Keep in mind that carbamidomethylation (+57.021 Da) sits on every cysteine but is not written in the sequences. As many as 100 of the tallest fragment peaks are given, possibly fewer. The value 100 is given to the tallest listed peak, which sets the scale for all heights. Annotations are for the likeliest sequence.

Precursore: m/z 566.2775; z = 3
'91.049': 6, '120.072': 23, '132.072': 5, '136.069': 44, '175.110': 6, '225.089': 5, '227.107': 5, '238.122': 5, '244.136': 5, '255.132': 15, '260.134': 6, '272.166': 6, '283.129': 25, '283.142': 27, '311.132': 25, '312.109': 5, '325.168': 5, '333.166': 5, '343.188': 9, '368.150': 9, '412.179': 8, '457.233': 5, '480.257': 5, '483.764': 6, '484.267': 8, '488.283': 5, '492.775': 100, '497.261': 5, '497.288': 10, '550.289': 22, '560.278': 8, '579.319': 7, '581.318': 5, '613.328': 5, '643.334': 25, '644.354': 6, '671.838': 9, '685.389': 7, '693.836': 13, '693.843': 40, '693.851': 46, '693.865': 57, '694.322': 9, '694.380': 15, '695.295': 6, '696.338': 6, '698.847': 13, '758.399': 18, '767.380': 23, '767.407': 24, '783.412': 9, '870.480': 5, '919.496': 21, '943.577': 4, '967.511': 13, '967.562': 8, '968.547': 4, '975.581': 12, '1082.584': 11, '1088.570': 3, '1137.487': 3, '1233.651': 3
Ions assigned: 497.288 y4; 644.354 y5 +F; 492.775 y8++ +PSR; 550.289 y9++ +D; 643.334 y10++ +W; 693.851 y11++ +T; 767.380 y12++ +F; 412.179 b3 +YFT; 480.257 y4-NH3; 783.412 y6-NH3; 967.511 y8-NH3; 483.764 y8-H2O++; 484.267 y8-NH3++; 695.295 b5-H2O; 283.142 a2; 560.278 p-H2O+++
Candidate sequences:
- YFTWDPSRFPQPR (0.99)
Modified residues: none; Formula: C81H109N21O20; Theoretical neutral mass: 1695.8158 Da; Error: -3.0 ppm; Bonds covered: 7 of 12; Stretches of unproven order: P6-R8, P10-R13

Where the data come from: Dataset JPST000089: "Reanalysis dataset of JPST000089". The specimen is from Homo sapiens. The sample: strain: TIG-120; material: dermal fibroblast cells. The digesting enzyme was trypsin. Run on TripleTOF 5600.